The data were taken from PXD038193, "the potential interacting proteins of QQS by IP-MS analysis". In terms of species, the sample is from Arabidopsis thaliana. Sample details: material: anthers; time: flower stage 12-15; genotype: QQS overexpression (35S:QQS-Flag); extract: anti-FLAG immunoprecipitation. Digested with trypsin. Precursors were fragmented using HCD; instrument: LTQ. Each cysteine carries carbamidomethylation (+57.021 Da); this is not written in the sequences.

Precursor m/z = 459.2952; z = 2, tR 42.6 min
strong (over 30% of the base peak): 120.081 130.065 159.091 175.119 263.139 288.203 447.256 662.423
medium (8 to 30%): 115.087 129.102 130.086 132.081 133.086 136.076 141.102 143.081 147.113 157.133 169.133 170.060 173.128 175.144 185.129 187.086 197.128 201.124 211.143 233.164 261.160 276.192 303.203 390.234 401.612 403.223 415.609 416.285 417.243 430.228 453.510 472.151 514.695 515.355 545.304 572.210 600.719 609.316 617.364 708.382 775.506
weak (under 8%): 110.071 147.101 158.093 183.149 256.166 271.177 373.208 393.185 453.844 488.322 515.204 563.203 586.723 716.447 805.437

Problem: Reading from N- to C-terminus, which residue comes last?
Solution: Lysine, K.

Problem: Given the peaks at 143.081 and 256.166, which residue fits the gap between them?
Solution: The difference is 113.085, which corresponds to leucine or isoleucine (L/I), residue mass 113.084.

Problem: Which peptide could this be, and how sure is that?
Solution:
* AAIFVLGVK | 99%

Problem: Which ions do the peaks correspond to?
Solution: 115.087 a2, 120.081 imm F, 129.102 y1-H2O, 130.086 y1-NH3, 143.081 b2, 147.113 y1, 256.166 b3, 303.203 y3, 416.285 y4, 515.355 y5, 662.423 y6, 775.506 y7